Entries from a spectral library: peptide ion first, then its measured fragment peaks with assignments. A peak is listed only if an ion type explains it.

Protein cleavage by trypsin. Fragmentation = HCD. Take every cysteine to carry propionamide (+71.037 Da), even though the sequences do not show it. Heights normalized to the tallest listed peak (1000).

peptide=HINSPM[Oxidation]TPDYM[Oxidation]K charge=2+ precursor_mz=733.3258
110.071[711][H immonium] 129.102[101][y1-H2O+]
130.086[67][y1-NH3+] 136.076[102][Y immonium]
147.113[110][y1+] 213.087[44][internal PD]
223.155[1000][a2+] 230.149[51][y2-CH4SO+]
251.150[734][b2+] 294.149[73][y2+]
347.182[203][b3-H2O+] 365.194[70][b3+]
393.213[86][y3-CH4SO+] 434.213[41][b4-H2O+]
452.226[109][b4+] 457.209[130][y3+]
523.184[30][internal PDYM[Oxidation]] 651.279[34][y5-H2O+]
669.288[138][y5+] 696.308[41][b6+]
701.326[45][p-CH4SO++] 779.340[40][b7-H2O+]
797.361[74][b7+] 950.425[121][y8-CH4SO+]
1009.436[110][b9+] 1014.414[79][y8+]
1037.462[49][y9-CH4SO+] 1151.496[332][y10-CH4SO+]
1215.496[142][y10+] 1264.580[62][y11-CH4SO+]
Certainty: 99%

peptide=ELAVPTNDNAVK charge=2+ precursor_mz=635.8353
129.102[265][y1-H2O+] 130.087[73][y1-NH3+]
147.112[167][y1+] 215.138[353][a2+]
225.122[96][b2-H2O+] 243.133[370][b2+]
268.164[132][internal AVP] 296.160[223][b3-H2O+]
314.170[488][b3+] 429.723[71][y8++]
431.264[75][y4+] 761.382[65][y7+]
841.415[71][y8-NH3+] 858.429[1000][y8+]
957.503[72][y9+]
Certainty: 99%

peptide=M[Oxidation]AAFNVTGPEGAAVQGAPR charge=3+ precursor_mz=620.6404
129.066[74][internal GA] 143.118[168][internal AV-CO]
155.081[315][b2-CH4SO+] 158.092[75][y1-NH3+]
171.112[102][internal AV] 175.119[299][y1+]
191.085[166][a2+] 199.108[203][internal PE-CO]
200.103[65][internal GAA] 201.123[66][internal VT]
219.079[390][b2+] 227.102[382][internal PE]
228.134[111][internal VQ] 255.144[347][y2-NH3+]
256.129[82][internal TGP] 262.120[116][a3+]
272.171[417][y2+] 284.123[497][internal GPE]
290.116[260][b3+] 341.146[141][internal GPEG]
343.208[88][y3+] 355.159[91][internal PEGA]
400.230[973][y4+] 437.184[109][b4+]
511.261[202][y5-NH3+] 526.778[92][y11++]
528.288[1000][y5+] 534.203[73][b5-NH3+]
551.227[263][b5+] 586.297[120][b6-CH4SO+]
627.356[857][y6+] 633.271[112][b6-NH3+]
650.294[374][b6+] 698.393[804][y7+]
733.330[102][b7-H2O+] 751.339[126][b7+]
769.430[309][y8+] 790.356[124][b8-H2O+]
791.340[107][b8-NH3+] 808.365[164][b8+]
826.452[944][y9+] 937.482[119][y10-H2O+]
955.493[276][y10+] 1052.544[217][y11+]
1091.489[87][b11+] 1109.568[267][y12+]
Certainty: 99%